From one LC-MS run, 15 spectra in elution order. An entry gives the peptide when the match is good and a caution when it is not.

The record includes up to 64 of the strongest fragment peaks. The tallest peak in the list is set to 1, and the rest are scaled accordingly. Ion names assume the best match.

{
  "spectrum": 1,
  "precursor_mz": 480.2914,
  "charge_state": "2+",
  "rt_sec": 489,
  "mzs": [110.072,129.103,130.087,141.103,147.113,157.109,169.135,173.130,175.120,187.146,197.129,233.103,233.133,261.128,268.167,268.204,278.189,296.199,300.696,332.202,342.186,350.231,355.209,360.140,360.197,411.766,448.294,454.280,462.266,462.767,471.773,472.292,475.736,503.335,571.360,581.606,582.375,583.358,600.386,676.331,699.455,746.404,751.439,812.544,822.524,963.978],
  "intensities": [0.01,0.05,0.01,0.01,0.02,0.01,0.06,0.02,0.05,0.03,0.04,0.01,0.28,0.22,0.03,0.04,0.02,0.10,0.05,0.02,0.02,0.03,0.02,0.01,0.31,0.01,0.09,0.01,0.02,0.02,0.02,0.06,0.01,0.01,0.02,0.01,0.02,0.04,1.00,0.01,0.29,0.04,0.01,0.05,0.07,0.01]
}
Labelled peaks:
m/z 129.103: y1-H2O
m/z 130.087: y1-NH3
m/z 147.113: y1
m/z 197.129: b2-CH4SO
m/z 233.133: a2
m/z 261.128: b2
m/z 296.199: b3-CH4SO
m/z 300.696: y5++
m/z 332.202: a3
m/z 342.186: b3-H2O
m/z 350.231: y6++
m/z 355.209: internal-PTR
m/z 360.197: b3
m/z 448.294: precursor-CH4SO++
m/z 454.280: internal-VPTR
m/z 471.773: precursor-NH3++
m/z 503.335: y4
m/z 582.375: y5-H2O
m/z 583.358: y5-NH3
m/z 600.386: y5
m/z 699.455: y6
m/z 812.544: y7
What it could be: {"M(ox)LVPTRVK": 0.99}
PTMs: oxidation on M1; Intensity explained: 82%; Residues the ladder does not order: T5-V7

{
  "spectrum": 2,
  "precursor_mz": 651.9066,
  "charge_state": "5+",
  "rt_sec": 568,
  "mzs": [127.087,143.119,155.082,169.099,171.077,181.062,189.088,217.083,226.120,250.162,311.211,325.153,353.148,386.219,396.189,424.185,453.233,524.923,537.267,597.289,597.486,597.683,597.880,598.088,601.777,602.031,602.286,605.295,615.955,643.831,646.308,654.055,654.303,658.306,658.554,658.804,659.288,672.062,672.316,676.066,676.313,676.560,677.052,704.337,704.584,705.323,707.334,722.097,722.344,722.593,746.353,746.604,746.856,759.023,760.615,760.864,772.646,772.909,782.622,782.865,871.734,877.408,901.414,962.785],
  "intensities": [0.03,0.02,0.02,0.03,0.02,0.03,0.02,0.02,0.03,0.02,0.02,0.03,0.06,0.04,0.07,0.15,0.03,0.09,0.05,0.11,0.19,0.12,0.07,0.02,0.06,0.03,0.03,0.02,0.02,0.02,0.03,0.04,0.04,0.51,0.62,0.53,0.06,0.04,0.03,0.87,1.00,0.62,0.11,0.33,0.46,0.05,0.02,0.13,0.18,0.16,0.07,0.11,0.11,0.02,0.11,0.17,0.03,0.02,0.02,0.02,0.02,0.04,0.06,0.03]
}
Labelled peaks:
m/z 189.088: a2
m/z 217.083: b2
m/z 250.162: y4++
m/z 353.148: b4-H2O
m/z 386.219: y7++
m/z 424.185: b5-H2O
m/z 524.923: y14+++
m/z 537.267: b6-H2O
m/z 597.289: y28^5
m/z 597.486: y28^5 isotope
m/z 597.683: y28^5 2nd isotope
m/z 597.880: y28^5 3rd isotope
m/z 615.955: y17+++
m/z 759.023: y21+++
m/z 877.408: y24+++
What it could be: {"ESGPALAPEERSGEASDSEGRNEEASNPARR": 0.60, "something unlisted": 0.40}

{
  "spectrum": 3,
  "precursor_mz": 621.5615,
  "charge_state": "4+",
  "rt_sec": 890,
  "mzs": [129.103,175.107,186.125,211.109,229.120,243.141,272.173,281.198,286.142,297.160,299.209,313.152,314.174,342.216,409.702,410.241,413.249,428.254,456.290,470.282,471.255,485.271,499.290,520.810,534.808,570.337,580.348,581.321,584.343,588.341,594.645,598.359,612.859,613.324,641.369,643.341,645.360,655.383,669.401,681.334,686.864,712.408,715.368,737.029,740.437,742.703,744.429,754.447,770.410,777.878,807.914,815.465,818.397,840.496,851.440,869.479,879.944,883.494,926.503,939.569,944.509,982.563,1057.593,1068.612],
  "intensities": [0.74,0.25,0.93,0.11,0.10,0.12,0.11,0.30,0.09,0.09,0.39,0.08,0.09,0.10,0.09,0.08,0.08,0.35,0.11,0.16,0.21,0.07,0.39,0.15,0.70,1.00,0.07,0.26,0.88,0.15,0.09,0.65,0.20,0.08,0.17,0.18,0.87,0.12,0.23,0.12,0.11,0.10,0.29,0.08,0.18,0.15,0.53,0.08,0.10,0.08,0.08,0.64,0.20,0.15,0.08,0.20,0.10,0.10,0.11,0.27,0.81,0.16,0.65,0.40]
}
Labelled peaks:
m/z 243.141: y4++
m/z 643.341: y13++
m/z 686.864: y14++
m/z 712.408: y6
m/z 715.368: y15++
m/z 742.703: y24+++
m/z 770.410: y16-H2O++
m/z 807.914: y17++
m/z 851.440: y18++
m/z 879.944: y19++
What it could be: {"SGIPGQNAGSGQGSGGPGFTGRAPVNR": 0.90}
PTMs: none; Intensity explained: 8%; Residues the ladder does not order: S1-I3, P4-A8, G11-Q12, G15-G21, R22-A23, P24-R27
Apparently also in the isolation window: GKIEAVGGKVEVG, charge 2, m/z 621.86; its peaks: y2 175.107, b2 186.125, b3 299.209, b4 428.254, b5 499.290, y6 588.341, b6 598.359, y7 645.360, b7 655.383, y8 744.429, y9 815.465, b9 840.496, b10 939.569, y10 944.509, y11 1057.593, b11 1068.612

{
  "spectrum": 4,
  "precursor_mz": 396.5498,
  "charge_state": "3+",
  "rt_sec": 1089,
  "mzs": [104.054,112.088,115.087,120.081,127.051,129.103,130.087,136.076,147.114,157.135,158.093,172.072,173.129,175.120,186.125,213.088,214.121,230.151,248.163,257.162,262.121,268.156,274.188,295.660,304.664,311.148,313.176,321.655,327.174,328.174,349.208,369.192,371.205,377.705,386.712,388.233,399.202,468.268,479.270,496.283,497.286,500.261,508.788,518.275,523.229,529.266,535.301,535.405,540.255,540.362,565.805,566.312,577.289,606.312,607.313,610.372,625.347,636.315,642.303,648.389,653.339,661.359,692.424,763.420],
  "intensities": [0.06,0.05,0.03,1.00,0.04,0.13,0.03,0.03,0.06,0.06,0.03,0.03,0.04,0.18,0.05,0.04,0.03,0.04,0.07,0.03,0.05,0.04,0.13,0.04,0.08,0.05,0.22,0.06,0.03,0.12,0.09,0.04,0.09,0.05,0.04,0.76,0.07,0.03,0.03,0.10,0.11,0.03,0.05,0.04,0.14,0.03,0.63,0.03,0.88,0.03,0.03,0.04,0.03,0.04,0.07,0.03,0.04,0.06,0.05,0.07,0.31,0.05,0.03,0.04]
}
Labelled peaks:
m/z 112.088: immonium R-NH3
m/z 120.081: immonium F
m/z 158.093: y1-NH3
m/z 172.072: b2
m/z 175.120: y1
m/z 186.125: internal-NV-CO
m/z 213.088: internal-PD
m/z 214.121: internal-NV
m/z 257.162: y2-NH3
m/z 262.121: b5-NH3++
m/z 268.156: y4++
m/z 274.188: y2
m/z 311.148: b3-NH3
m/z 327.174: b6++
m/z 328.174: b3
m/z 369.192: internal-RPD
m/z 371.205: y3-NH3
m/z 388.233: y3
m/z 508.788: y8++
m/z 518.275: y4-NH3
m/z 523.229: b5-NH3
m/z 535.301: y4
m/z 540.255: b5
m/z 565.805: y9++
m/z 625.347: a6
m/z 636.315: b6-NH3
m/z 648.389: y5
m/z 653.339: b6
m/z 763.420: y6
What it could be: {"GNRPDLFNVR": 0.99}
PTMs: none; Intensity explained: 72%; Residues the ladder does not order: none

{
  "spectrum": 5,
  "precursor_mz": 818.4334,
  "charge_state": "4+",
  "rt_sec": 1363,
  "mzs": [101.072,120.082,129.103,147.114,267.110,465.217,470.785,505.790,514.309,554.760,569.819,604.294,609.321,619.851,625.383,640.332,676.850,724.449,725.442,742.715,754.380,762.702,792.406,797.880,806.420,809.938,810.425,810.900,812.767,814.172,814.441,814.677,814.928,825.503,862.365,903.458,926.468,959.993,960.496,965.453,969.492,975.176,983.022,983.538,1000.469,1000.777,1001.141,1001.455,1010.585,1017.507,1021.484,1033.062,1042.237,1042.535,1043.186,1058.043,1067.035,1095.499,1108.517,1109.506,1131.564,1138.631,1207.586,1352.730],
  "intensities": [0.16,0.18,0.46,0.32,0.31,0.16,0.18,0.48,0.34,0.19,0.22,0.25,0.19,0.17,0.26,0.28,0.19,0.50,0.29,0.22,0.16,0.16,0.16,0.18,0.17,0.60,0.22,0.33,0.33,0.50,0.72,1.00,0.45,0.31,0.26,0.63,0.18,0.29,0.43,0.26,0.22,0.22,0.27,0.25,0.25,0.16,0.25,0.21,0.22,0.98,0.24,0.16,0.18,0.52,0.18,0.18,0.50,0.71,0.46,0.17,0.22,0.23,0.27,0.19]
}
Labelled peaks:
m/z 101.072: immonium Q
m/z 129.103: y1-H2O
m/z 147.114: y1
m/z 505.790: b11++
m/z 554.760: y11++
m/z 569.819: b12++
m/z 604.294: y12++
m/z 625.383: b7
m/z 640.332: y19+++
m/z 724.449: b8
m/z 754.380: y22+++
m/z 810.900: y16++
m/z 814.172: precursor-NH3++++
m/z 825.503: b9
m/z 903.458: y18++
m/z 959.993: y19++
m/z 960.496: y19++ isotope
m/z 983.022: b20++
m/z 1010.585: b11
m/z 1017.507: y20++
m/z 1021.484: y10
m/z 1058.043: y21-H2O++
m/z 1067.035: y21++
m/z 1108.517: y11
m/z 1138.631: b12
m/z 1207.586: y12
m/z 1352.730: b14
What it could be: {"ALRGVAGVTNAQVDLGKNEAVVSGSAGRDEMAK": 0.90}
PTMs: none; Intensity explained: 47%; Residues the ladder does not order: A1-G7, N10-A11, G16-K17, N18-A20, G24-A32

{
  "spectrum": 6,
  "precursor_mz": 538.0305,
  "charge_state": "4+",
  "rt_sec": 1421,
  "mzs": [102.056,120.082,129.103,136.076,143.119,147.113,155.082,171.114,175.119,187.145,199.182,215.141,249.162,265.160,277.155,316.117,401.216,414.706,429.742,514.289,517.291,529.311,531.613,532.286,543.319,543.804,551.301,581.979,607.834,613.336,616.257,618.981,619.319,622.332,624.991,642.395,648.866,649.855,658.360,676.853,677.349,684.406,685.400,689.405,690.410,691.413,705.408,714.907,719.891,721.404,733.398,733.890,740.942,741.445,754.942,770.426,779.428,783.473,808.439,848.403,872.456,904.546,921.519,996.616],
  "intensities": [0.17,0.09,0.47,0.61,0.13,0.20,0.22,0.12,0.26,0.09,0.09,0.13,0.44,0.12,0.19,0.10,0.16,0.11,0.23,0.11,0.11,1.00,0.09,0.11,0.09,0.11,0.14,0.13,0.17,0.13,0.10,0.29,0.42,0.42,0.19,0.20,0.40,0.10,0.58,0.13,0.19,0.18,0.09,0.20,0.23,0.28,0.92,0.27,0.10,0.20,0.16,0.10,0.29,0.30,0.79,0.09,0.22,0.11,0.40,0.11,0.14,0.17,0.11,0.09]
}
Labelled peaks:
m/z 102.056: immonium E
m/z 136.076: immonium Y
m/z 175.119: y1
m/z 249.162: a2
m/z 277.155: b2
m/z 316.117: internal-EGE
m/z 543.319: y9++
m/z 581.979: y15+++
m/z 607.834: y10++
m/z 624.991: y16+++
m/z 649.855: y11-NH3++
m/z 658.360: y11++
m/z 714.907: y12++
m/z 770.426: y13-H2O++
m/z 779.428: y13++
m/z 872.456: y15++
What it could be: {"YLEGEELTEEEIRGGIRR": 0.90}
PTMs: none; Intensity explained: 26%; Residues the ladder does not order: Y1-L2, G4-E5, E10-R17
Apparently also in the isolation window: GPISVAFAASR, charge 2, m/z 538.30; its peaks: b2 155.082, y5 551.301, y6 622.332, y7 721.404, y8 808.439, y9 921.519

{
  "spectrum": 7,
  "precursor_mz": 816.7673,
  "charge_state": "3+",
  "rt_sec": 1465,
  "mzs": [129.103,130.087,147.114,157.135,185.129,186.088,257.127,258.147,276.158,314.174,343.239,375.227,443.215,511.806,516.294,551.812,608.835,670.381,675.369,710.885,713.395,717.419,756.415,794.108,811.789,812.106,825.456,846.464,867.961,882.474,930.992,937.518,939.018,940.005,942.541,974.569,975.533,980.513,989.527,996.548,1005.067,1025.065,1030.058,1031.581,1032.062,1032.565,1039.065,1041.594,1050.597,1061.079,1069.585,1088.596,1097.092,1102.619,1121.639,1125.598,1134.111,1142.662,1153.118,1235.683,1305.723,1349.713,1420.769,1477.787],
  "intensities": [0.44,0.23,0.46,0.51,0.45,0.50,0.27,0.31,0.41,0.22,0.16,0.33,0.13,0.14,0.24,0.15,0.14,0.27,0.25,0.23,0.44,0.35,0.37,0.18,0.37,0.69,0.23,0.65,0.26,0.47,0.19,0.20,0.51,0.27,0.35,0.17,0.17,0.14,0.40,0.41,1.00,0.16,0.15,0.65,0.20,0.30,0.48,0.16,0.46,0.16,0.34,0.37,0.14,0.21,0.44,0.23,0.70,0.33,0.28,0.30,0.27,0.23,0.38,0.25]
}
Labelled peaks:
m/z 129.103: y1-H2O
m/z 130.087: y1-NH3
m/z 147.114: y1
m/z 186.088: b2
m/z 257.127: b3
m/z 343.239: y3
m/z 825.456: y16++
m/z 882.474: y17++
m/z 939.018: y18++
m/z 942.541: y9
m/z 1032.062: y20++
m/z 1032.565: y20++ isotope
m/z 1142.662: y11
m/z 1305.723: y12
What it could be: {"ANAESVINSSGLYTVSNGKVNPVK": 0.99}
PTMs: none; Intensity explained: 23%; Residues the ladder does not order: A1-N2, S5-V6, S9-L12, T14-V15, S16-N21, P22-V23

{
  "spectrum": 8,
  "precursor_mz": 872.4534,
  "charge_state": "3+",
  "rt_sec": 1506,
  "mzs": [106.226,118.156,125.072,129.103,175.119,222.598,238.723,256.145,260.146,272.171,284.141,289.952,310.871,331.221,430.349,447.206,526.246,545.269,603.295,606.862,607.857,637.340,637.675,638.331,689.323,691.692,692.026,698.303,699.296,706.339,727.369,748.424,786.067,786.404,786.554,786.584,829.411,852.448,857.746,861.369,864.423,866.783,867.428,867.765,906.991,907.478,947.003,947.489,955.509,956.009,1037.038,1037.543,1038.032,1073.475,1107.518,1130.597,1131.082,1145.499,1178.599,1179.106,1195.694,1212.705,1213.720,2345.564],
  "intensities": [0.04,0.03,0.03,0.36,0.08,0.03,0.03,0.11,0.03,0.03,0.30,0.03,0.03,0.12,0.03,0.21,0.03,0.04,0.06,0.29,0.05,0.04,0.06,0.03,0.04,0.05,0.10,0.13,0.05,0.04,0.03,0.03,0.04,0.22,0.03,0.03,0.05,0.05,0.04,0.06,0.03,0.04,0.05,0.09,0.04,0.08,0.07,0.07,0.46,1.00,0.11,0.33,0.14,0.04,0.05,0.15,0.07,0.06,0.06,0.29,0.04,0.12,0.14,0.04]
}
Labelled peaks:
m/z 175.119: y1
m/z 260.146: b2
m/z 331.221: y2
m/z 447.206: internal-PWY
m/z 526.246: b4-NH3
m/z 606.862: y10++
m/z 689.323: b5-NH3
m/z 706.339: b5
m/z 786.067: y20+++
m/z 866.783: precursor-NH3+++
m/z 906.991: y16++
m/z 947.003: y17-NH3++
m/z 955.509: y17++
m/z 956.009: y17++ isotope
m/z 1037.038: y18++
m/z 1178.599: y20++
m/z 1195.694: y10-NH3
m/z 1212.705: y10
What it could be: {"MKPWYPGEVEADPETVKLVDRR": 0.90}
PTMs: none; Intensity explained: 42%; Residues the ladder does not order: M1-K2, P3-W4, G7-D12, P13-D20

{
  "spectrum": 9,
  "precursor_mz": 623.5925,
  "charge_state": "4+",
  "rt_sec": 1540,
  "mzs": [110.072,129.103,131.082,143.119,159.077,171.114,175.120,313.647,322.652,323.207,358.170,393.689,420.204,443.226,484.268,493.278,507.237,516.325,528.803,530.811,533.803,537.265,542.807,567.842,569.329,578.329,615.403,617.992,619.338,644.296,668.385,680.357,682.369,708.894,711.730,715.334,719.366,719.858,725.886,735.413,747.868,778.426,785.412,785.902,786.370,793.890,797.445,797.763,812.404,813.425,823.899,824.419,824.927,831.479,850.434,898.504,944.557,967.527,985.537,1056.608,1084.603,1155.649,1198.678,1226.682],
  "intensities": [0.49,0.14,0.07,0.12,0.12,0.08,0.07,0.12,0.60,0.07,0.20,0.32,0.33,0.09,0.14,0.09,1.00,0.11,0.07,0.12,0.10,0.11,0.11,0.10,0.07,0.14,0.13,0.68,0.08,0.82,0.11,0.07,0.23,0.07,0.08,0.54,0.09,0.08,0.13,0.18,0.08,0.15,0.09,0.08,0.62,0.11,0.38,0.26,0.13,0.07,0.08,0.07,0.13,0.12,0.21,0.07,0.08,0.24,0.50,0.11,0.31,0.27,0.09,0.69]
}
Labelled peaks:
m/z 131.082: a2
m/z 159.077: b2
m/z 175.120: y1
m/z 323.207: y5++
m/z 619.338: precursor-NH3++++
m/z 708.894: y12++
m/z 711.730: y19+++
m/z 735.413: y20+++
m/z 778.426: y21+++
m/z 831.479: y7
m/z 944.557: y8
What it could be: {"TGEAGRLFGSVTNKEIADTLKQR": 0.90}
PTMs: none; Intensity explained: 8%; Residues the ladder does not order: T1-G2, G5-V11, T12-E15, A17-D18, T19-Q22
Apparently also in the isolation window: GLLERIDTSVAAHSGMGR, charge 3, m/z 623.99; its peaks: b2 171.114, y4 420.204, y5 507.237, y6 644.296, y7 715.334, y8 786.370, b8 898.504, b9 985.537, b10 1084.603, b11 1155.649, b12 1226.682

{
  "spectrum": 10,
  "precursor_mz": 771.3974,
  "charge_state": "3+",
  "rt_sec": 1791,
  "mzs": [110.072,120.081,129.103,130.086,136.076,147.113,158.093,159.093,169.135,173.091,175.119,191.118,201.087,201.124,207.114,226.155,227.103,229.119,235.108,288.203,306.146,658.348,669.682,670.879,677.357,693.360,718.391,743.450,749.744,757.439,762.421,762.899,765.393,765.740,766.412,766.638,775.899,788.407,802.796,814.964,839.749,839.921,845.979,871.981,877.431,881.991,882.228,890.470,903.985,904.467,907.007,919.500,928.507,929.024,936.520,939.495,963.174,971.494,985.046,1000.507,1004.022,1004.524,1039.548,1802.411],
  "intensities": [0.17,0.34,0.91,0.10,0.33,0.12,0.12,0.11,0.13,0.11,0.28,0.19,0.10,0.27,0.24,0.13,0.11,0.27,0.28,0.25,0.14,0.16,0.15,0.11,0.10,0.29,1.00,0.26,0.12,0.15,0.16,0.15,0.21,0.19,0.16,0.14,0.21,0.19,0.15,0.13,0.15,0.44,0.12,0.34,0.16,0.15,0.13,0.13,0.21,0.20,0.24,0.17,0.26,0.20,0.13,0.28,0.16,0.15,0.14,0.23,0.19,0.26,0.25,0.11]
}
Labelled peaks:
m/z 120.081: immonium F
m/z 136.076: immonium Y
m/z 158.093: y1-NH3
m/z 175.119: y1
m/z 207.114: a2
m/z 235.108: b2
m/z 288.203: y2
m/z 306.146: b3
m/z 669.682: y17+++
m/z 693.360: y18+++
m/z 718.391: y12++
m/z 765.393: precursor-H2O+++
m/z 775.899: y13++
m/z 839.921: y14++
m/z 903.985: y15++
m/z 939.495: y16++
m/z 1004.022: y17++
m/z 1004.524: y17++ isotope
m/z 1039.548: y18++
What it could be: {"AYAEAKQDPAFTEEFGRLLR": 0.90}
PTMs: none; Intensity explained: 40%; Residues the ladder does not order: A1-Y2, P9-L18

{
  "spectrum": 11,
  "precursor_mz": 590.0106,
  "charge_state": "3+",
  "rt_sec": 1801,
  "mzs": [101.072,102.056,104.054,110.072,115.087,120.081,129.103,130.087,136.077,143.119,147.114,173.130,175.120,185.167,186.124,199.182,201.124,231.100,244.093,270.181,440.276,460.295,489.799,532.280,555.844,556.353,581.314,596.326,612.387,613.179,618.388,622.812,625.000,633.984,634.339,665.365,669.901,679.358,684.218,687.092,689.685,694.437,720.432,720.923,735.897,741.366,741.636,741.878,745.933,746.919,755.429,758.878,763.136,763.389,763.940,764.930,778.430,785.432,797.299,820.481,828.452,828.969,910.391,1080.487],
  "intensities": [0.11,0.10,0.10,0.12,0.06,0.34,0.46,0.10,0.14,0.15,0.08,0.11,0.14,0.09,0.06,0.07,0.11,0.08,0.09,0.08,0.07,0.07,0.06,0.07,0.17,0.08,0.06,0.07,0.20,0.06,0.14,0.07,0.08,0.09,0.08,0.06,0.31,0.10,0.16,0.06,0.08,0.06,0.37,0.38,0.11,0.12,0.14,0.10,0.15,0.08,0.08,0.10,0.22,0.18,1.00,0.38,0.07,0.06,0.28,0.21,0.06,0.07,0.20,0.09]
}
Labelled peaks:
m/z 101.072: a2
m/z 175.120: y1
m/z 555.844: y10++
m/z 612.387: y11++
m/z 669.901: y12++
m/z 694.437: y6-NH3
m/z 720.432: y13++
m/z 755.429: y14-NH3++
m/z 763.940: y14++
m/z 820.481: y15++
What it could be: {"GAISTDLAQSLPVLARR": 0.90}
PTMs: none; Intensity explained: 29%; Residues the ladder does not order: G1-A2, A8-R16

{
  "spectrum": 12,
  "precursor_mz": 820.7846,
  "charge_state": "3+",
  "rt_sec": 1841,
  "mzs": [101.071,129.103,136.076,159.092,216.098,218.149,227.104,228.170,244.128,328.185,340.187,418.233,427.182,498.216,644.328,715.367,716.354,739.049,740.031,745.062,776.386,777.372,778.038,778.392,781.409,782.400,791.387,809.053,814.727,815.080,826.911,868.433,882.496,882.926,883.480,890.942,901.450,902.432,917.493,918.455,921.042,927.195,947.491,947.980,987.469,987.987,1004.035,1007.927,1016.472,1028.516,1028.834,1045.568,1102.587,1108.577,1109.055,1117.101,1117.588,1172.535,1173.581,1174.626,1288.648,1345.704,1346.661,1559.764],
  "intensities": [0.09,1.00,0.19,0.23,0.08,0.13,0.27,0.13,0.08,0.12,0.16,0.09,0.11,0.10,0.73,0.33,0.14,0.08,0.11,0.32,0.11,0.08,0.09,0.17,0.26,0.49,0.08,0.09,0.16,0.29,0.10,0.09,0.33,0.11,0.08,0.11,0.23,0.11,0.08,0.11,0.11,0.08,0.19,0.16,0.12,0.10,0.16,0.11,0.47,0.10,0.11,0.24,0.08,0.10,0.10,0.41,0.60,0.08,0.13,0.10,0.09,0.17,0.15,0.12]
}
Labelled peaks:
m/z 101.071: immonium Q
m/z 136.076: immonium Y
m/z 228.170: b2
m/z 782.400: y15-H2O++
m/z 791.387: y15++
m/z 826.911: y16++
m/z 868.433: y8
m/z 890.942: y17++
m/z 947.491: y18++
m/z 1004.035: y19++
m/z 1108.577: y21-NH3++
m/z 1117.101: y21++
What it could be: {"KVPEILQAGTAQEVKEKMGALGY": 0.90}
PTMs: none; Intensity explained: 18%; Residues the ladder does not order: K1-V2, P3-E4, G9-K15, E16-Y23
Apparently also in the isolation window: VDLVAREVYGADGVDWAPEAEAK, charge 3, m/z 820.74; its peaks: y2 218.149, b3 328.185, y6 644.328, y9 1016.472, b9 1045.568, b10 1102.587, b12 1288.648, b15 1559.764

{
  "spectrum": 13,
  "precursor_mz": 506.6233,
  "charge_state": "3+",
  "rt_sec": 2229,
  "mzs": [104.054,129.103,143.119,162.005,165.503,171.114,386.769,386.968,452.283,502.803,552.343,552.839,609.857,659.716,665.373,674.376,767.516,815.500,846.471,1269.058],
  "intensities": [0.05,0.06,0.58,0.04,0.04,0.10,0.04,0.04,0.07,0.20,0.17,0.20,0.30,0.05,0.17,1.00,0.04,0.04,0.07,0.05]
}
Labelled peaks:
m/z 143.119: a2
m/z 171.114: b2
m/z 452.283: y7++
m/z 502.803: y8++
m/z 552.343: y9++
m/z 609.857: y10++
m/z 665.373: y11-H2O++
m/z 674.376: y11++
m/z 815.500: y6-NH3
What it could be: {"GIEDVTAFLLRQR": 0.90}
PTMs: none; Intensity explained: 79%; Residues the ladder does not order: G1-I2, A7-R13

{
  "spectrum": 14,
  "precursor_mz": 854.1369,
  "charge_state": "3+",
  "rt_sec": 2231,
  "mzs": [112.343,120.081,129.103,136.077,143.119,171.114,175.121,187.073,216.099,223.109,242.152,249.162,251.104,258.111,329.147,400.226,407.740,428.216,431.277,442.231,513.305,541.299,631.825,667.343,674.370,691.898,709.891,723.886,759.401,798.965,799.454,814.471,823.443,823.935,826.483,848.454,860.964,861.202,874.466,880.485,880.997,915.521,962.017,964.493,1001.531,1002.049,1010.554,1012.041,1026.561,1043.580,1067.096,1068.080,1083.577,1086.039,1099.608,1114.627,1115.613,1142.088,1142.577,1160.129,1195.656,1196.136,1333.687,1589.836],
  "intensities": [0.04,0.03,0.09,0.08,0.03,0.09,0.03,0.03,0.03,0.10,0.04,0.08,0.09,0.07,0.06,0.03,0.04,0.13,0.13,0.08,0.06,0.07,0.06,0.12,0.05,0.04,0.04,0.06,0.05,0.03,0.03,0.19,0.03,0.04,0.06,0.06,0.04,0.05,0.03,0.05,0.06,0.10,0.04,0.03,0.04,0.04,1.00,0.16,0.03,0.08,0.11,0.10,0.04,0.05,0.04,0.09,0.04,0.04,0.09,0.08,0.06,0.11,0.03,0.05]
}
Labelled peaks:
m/z 136.077: immonium Y
m/z 143.119: a2
m/z 171.114: b2
m/z 175.121: y1
m/z 187.073: internal-GE
m/z 242.152: b3
m/z 258.111: internal-AGE
m/z 329.147: internal-AAGE
m/z 428.216: b5
m/z 431.277: y3
m/z 513.305: a6
m/z 541.299: b6
m/z 691.898: y11++
m/z 798.965: y13++
m/z 848.454: precursor-NH3+++
m/z 880.485: y14++
m/z 962.017: y15++
m/z 964.493: b9
m/z 1001.531: y16-H2O++
m/z 1002.049: y16-NH3++
m/z 1010.554: y16++
m/z 1067.096: y17++
m/z 1160.129: y19++
m/z 1195.656: y20++
What it could be: {"VAAGEIPYYITPIIERVEDKQR": 0.90}
PTMs: none; Intensity explained: 48%; Residues the ladder does not order: V1-A2, G4-E5, I10-T11, P12-D19, K20-Q21
Apparently also in the isolation window: SYIDKARELGEALAQTPEIQSIK, charge 3, m/z 854.13; its peaks: b2 251.104, y7 814.471, y8 915.521, y9 1043.580, b12 1333.687

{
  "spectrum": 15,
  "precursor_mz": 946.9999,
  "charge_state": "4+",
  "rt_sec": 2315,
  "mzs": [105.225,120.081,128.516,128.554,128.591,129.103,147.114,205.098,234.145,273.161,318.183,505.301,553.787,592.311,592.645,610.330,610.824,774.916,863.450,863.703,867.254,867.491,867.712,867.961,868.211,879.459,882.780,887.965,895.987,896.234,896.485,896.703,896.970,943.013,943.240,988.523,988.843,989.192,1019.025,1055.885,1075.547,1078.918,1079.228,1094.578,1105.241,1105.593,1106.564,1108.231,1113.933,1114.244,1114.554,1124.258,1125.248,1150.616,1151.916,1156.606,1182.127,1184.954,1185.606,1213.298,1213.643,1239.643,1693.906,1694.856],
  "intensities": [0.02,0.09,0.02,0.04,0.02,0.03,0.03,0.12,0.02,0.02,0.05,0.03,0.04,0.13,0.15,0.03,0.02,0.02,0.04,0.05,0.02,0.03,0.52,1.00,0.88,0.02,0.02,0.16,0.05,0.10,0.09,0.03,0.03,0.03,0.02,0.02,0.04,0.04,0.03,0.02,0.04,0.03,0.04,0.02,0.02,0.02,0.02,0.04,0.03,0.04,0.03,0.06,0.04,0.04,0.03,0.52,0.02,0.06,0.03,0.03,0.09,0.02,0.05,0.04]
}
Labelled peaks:
m/z 120.081: immonium F
m/z 129.103: y1-H2O
m/z 147.114: y1
m/z 205.098: b2
m/z 234.145: y2
m/z 318.183: b3
m/z 505.301: y5
m/z 592.311: y15+++
m/z 592.645: y15+++ isotope
m/z 610.330: b13-H2O++
m/z 610.824: b13-NH3++
m/z 774.916: y13++
m/z 867.712: y32++++
m/z 867.961: y32++++ isotope
m/z 868.211: y32++++ 2nd isotope
m/z 879.459: y15-NH3++
m/z 887.965: y15++
m/z 1019.025: y17++
m/z 1055.885: b29+++
m/z 1075.547: y18++
m/z 1105.241: y30+++
m/z 1124.258: y31+++
m/z 1156.606: y32+++
m/z 1213.298: y34+++
m/z 1213.643: b34+++
What it could be: {"FGLPGGTLRPGSPADLVLFDPEWRERITSDSLASK": 0.90}
PTMs: none; Intensity explained: 75%; Residues the ladder does not order: G6-V17, F19-D20, P21-E22, W23-S29, S31-A33

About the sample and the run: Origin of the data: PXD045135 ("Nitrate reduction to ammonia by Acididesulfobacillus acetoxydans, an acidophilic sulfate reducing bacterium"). Source organism: Acididesulfobacillus acetoxydans. Cells sonicated, proteins reduced, alkylated, captured by protein aggregation capture, trypsin digested, C8 cleanup; nanoLC EASY-nLC1000 C18 50 min gradient, Orbitrap Exploris 480 DDA, MaxQuant LFQ. Sample details: strain: DSM 29876; material: cells; medium: anoxic basal medium with glycerol and yeast extract; time: mid-exponential phase; treatment: sulfate as electron acceptor (20 mM sulfate). Digested with trypsin. Note that the data were acquired on Orbitrap Exploris 480 with HCD fragmentation.